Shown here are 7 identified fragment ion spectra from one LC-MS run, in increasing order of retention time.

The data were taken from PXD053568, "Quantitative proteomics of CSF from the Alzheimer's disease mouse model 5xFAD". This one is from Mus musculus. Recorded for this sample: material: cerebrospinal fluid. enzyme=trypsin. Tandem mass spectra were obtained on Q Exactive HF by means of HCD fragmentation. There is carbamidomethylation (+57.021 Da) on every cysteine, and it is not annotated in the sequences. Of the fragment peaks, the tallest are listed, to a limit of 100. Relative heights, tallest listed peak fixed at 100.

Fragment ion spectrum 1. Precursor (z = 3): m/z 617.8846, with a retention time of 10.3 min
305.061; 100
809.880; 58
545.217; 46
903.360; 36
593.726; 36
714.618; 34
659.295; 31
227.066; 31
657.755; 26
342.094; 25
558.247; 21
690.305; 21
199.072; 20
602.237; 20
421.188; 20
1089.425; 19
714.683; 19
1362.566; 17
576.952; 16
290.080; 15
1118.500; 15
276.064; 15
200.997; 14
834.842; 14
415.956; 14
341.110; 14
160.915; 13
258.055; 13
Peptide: EDDCENGEDETHCNK
Probability correct: 90%
Protein match: Prolow-density lipoprotein receptor-related protein 1 (Lrp1, Q91ZX7) | Residues: 2719-2733 | Observed mass: 1850.632 Da
Assignments: [(227.066, "b(2)-H2O"), (276.064, "internal-DC"), (290.080, "internal-CE"), (342.094, "b(3)-H2O"), (421.188, "y(3)"), (545.217, "y(9)²⁺"), (558.247, "y(4)"), (593.726, "y(10)-NH3²⁺"), (602.237, "y(10)²⁺"), (657.755, "y(11)-H2O²⁺"), (659.295, "y(5)"), (903.360, "y(7)"), (1089.425, "y(9)")]

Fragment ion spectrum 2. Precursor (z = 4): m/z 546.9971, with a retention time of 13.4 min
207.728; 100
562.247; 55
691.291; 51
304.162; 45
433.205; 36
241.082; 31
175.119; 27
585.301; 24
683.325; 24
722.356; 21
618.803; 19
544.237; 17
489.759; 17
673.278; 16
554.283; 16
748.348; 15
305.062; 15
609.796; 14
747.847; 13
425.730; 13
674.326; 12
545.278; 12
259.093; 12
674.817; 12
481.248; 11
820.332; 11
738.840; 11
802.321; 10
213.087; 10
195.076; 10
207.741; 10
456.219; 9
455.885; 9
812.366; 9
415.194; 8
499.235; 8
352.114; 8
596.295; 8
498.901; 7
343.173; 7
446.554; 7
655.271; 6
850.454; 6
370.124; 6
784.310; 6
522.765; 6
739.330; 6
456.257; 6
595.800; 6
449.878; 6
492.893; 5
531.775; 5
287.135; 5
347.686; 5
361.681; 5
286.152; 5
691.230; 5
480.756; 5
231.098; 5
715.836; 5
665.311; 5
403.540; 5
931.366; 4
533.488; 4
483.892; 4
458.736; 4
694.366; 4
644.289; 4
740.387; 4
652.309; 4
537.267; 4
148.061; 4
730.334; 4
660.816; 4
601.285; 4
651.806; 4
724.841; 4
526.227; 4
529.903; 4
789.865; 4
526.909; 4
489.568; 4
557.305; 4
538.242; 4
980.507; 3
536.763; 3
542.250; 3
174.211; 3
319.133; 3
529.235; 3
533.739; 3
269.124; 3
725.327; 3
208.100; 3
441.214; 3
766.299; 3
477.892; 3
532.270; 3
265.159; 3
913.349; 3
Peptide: GRELEHKQEEEEEEEER
Probability correct: 99%
Protein match: Chromogranin-A (Chga, P26339) | Residues: 332-348 | Observed mass: 2183.959 Da
Assignments: [(175.119, "y(1)"), (208.100, "y(3)-H2O²⁺"), (231.098, "internal-EE-CO"), (241.082, "internal-EE-H2O"), (259.093, "internal-EE"), (286.152, "y(2)-H2O"), (287.135, "y(2)-NH3"), (304.162, "y(2)"), (343.173, "b(3)"), (361.681, "b(6)²⁺"), (415.194, "y(3)-H2O"), (425.730, "b(7)²⁺"), (433.205, "y(3)"), (455.885, "b(11)³⁺"), (456.219, "b(11)³⁺ 13C"), (456.257, "b(4)"), (480.756, "b(8)-H2O²⁺"), (481.248, "b(8)-NH3²⁺"), (489.759, "b(8)²⁺"), (498.901, "b(12)³⁺"), (499.235, "b(12)³⁺ 13C"), (544.237, "y(4)-H2O"), (545.278, "b(9)-H2O²⁺"), (554.283, "b(9)²⁺"), (557.305, "a(5)"), (562.247, "y(4)"), (585.301, "b(5)"), (609.796, "b(10)-H2O²⁺"), (618.803, "b(10)²⁺"), (673.278, "y(5)-H2O"), (674.817, "b(11)-NH3²⁺"), (683.325, "b(11)²⁺"), (691.291, "y(5)"), (694.366, "a(6)"), (722.356, "b(6)"), (738.840, "b(12)-H2O²⁺"), (739.330, "b(12)-NH3²⁺"), (747.847, "b(12)²⁺"), (748.348, "b(12)²⁺ 13C"), (802.321, "y(6)-H2O"), (812.366, "b(13)²⁺"), (820.332, "y(6)"), (850.454, "b(7)"), (931.366, "y(7)-H2O")]

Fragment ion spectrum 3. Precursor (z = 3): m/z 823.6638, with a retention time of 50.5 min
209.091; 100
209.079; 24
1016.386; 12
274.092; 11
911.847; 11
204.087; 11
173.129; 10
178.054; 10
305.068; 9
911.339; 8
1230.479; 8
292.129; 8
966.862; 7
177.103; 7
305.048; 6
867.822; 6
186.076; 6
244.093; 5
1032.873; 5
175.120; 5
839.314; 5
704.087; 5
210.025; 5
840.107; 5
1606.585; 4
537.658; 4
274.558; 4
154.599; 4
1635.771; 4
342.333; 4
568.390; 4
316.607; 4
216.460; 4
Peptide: GFSLDQSGASCEDVDECEGNHR
Probability correct: 90%
Protein match: Fibrillin-1 (Fbn1, Q61554) | Residues: 2557-2578 | Observed mass: 2467.970 Da
Assignments: [(175.120, "y(1)"), (177.103, "a(2)"), (292.129, "b(3)"), (839.314, "y(14)²⁺"), (867.822, "y(15)²⁺"), (911.339, "y(16)²⁺"), (911.847, "y(16)²⁺ 13C"), (966.862, "y(17)-NH3²⁺"), (1016.386, "y(8)"), (1032.873, "y(18)²⁺"), (1230.479, "y(10)"), (1606.585, "y(13)")]

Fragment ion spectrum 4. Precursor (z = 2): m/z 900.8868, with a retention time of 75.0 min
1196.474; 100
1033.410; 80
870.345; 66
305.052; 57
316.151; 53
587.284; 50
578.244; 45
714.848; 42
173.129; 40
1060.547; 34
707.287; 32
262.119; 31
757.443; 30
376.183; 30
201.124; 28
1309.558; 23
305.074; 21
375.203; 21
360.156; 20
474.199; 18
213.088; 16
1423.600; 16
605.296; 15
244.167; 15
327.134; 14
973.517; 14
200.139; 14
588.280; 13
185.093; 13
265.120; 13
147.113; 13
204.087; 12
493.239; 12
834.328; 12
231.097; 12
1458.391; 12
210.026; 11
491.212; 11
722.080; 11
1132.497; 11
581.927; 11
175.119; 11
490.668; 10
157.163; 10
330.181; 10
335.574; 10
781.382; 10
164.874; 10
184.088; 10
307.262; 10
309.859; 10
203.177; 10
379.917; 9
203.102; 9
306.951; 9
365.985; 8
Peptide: ETFNLYYYESDNDK
Probability correct: 99%
Protein match: Ephrin type-A receptor 4 (Epha4, Q03137) | Residues: 120-133 | Observed mass: 1799.759 Da
Assignments: [(147.113, "y(1)"), (203.102, "a(2)"), (213.088, "b(2)-H2O"), (231.097, "b(2)"), (262.119, "internal-FN"), (327.134, "internal-YY"), (360.156, "b(3)-H2O"), (375.203, "internal-FNL"), (376.183, "y(3)"), (474.199, "b(4)-H2O"), (491.212, "y(4)"), (578.244, "y(5)"), (587.284, "b(5)-H2O"), (605.296, "b(5)"), (707.287, "y(6)"), (870.345, "y(7)"), (1033.410, "y(8)"), (1196.474, "y(9)"), (1309.558, "y(10)"), (1423.600, "y(11)")]

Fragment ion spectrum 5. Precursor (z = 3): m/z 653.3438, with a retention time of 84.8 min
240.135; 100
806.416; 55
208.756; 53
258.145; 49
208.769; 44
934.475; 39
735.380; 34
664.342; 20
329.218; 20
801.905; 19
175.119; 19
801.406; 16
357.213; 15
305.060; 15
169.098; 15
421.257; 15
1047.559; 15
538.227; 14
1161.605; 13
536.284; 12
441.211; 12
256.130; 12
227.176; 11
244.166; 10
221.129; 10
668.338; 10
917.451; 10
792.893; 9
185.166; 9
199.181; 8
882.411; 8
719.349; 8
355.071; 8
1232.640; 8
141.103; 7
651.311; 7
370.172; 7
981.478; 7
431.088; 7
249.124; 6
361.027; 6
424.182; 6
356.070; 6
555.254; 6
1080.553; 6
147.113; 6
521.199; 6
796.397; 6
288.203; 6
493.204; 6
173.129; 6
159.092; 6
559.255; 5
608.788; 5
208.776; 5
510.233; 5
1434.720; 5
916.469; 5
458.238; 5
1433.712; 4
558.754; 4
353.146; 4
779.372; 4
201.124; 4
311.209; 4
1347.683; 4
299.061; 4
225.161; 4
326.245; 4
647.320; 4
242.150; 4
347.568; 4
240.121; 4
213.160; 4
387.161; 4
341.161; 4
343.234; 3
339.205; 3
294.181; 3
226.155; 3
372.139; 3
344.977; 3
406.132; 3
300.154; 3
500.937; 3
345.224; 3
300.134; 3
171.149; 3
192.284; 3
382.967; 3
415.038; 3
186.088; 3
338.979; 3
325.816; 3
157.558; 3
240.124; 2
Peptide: GSLVPASNANLQAAQDFVR
Probability correct: 99%
Protein match: Inter-alpha-trypsin inhibitor heavy chain H1 (Itih1, Q61702) | Residues: 339-357 | Observed mass: 1957.010 Da
Assignments: [(141.103, "internal-PA-CO"), (169.098, "internal-PA"), (173.129, "internal-SL-CO"), (175.119, "y(1)"), (185.166, "internal-LV-CO"), (186.088, "internal-NA"), (201.124, "internal-SL"), (213.160, "internal-LV"), (240.135, "b(3)-H2O"), (242.150, "internal-LQ"), (256.130, "internal-PAS"), (258.145, "b(3)"), (329.218, "a(4)"), (339.205, "b(4)-H2O"), (357.213, "b(4)"), (370.172, "internal-PASN"), (387.161, "internal-SNAN"), (421.257, "y(3)"), (441.211, "internal-PASNA"), (536.284, "y(4)"), (555.254, "internal-PASNAN"), (647.320, "y(5)-NH3"), (664.342, "y(5)"), (735.380, "y(6)"), (792.893, "y(15)-NH3²⁺"), (801.406, "y(15)²⁺"), (801.905, "y(15)²⁺ 13C"), (806.416, "y(7)"), (916.469, "y(8)-H2O"), (917.451, "y(8)-NH3"), (934.475, "y(8)"), (1047.559, "y(9)"), (1161.605, "y(10)"), (1232.640, "y(11)"), (1433.712, "y(13)"), (1434.720, "y(13) 13C")]

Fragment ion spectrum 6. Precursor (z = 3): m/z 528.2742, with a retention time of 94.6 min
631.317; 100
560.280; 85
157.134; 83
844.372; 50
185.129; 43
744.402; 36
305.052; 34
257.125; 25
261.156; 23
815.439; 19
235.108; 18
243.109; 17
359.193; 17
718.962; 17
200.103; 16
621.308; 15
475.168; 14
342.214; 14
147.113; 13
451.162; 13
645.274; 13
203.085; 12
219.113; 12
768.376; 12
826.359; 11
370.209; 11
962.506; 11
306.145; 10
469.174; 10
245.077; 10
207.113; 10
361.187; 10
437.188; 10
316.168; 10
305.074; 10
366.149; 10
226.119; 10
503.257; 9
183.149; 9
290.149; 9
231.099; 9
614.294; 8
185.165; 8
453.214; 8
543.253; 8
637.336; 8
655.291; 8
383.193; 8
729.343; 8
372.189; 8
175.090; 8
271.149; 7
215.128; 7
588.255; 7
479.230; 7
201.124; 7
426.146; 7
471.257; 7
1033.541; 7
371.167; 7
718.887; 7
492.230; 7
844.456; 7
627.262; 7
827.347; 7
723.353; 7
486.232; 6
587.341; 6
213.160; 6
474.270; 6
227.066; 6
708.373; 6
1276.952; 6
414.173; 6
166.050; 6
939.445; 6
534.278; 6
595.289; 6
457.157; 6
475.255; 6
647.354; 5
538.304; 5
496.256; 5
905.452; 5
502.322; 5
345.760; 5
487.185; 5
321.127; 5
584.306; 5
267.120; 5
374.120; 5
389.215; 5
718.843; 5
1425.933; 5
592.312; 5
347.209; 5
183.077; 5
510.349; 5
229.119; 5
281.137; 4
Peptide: ALMAYAFALAGNQNK
Probability correct: 99%
Protein match: Murinoglobulin-1 (Mug1, P28665) | Residues: 1150-1164 | Observed mass: 1581.801 Da
Assignments: [(147.113, "y(1)"), (157.134, "a(2)"), (175.090, "internal-MA-CO"), (185.129, "b(2)"), (203.085, "internal-MA"), (207.113, "internal-AY-CO"), (219.113, "internal-AF"), (235.108, "internal-AY"), (243.109, "internal-NQ"), (261.156, "y(2)"), (290.149, "internal-AFA"), (306.145, "internal-AYA"), (316.168, "b(3)"), (366.149, "internal-MAY"), (371.167, "internal-AGNQ"), (372.189, "y(3)-NH3"), (389.215, "y(3)"), (414.173, "internal-GNQN"), (437.188, "internal-MAYA"), (453.214, "internal-AYAF"), (479.230, "internal-LMAY"), (486.232, "y(4)-NH3"), (503.257, "y(4)"), (543.253, "y(5)-NH3"), (560.280, "y(5)"), (614.294, "y(6)-NH3"), (621.308, "b(6)"), (631.317, "y(6)"), (744.402, "y(7)"), (768.376, "b(7)"), (815.439, "y(8)"), (962.506, "y(9)"), (1033.541, "y(10)")]

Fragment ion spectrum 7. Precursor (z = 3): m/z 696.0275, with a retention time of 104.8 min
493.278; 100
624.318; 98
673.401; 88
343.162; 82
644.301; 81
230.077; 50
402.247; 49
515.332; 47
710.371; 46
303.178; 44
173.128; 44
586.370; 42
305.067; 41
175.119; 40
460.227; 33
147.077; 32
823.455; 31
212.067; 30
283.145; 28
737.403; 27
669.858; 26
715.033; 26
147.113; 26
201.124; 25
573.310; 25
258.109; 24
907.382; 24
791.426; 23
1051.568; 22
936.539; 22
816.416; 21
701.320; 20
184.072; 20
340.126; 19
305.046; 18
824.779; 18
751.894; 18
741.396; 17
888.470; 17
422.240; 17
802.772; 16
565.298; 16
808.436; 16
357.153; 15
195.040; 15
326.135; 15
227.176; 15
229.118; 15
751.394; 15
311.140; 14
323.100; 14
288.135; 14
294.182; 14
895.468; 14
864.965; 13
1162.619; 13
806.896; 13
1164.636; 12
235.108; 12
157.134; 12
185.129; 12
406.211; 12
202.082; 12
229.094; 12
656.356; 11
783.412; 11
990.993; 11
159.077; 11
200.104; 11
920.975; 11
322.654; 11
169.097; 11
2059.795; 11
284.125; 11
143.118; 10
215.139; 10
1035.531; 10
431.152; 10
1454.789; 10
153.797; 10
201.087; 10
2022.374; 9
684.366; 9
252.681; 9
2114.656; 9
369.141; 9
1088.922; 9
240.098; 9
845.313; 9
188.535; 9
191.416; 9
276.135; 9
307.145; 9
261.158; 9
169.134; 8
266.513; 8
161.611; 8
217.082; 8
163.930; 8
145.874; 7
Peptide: NDLLEYSSLDLLHLGNNR
Probability correct: 99%
Protein match: SLIT and NTRK-like protein 2 (Slitrk2, Q810C0) | Residues: 394-411 | Observed mass: 2085.061 Da
Assignments: [(175.119, "y(1)"), (202.082, "a(2)"), (212.067, "b(2)-H2O"), (230.077, "b(2)"), (326.135, "b(3)-NH3"), (343.162, "b(3)"), (460.227, "y(4)"), (573.310, "y(5)"), (669.858, "y(12)²⁺"), (710.371, "y(6)"), (751.394, "y(13)²⁺"), (751.894, "y(13)²⁺ 13C"), (823.455, "y(7)"), (936.539, "y(8)"), (1051.568, "y(9)")]